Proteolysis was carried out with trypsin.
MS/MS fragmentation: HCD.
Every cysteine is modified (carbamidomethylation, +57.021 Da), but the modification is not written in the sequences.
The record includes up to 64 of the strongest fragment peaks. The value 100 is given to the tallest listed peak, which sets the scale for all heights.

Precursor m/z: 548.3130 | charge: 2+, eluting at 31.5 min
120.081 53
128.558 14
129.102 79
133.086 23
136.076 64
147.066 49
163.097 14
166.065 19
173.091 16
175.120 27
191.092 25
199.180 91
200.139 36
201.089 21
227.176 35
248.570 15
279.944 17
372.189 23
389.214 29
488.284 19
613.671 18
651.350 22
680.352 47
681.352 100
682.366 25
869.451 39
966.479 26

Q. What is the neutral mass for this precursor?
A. That works out to 1094.611 Da: (m/z − 1.00728) × 2.

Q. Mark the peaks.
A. {"389.214": "y3", "488.284": "y4", "651.350": "y5", "869.451": "y7", "227.176": "b2", "129.102": "y1-18", "372.189": "y3-17", "199.180": "a2", "120.081": "imm(F)", "136.076": "imm(Y)"}

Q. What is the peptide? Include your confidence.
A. IIAFYVNQK (very high)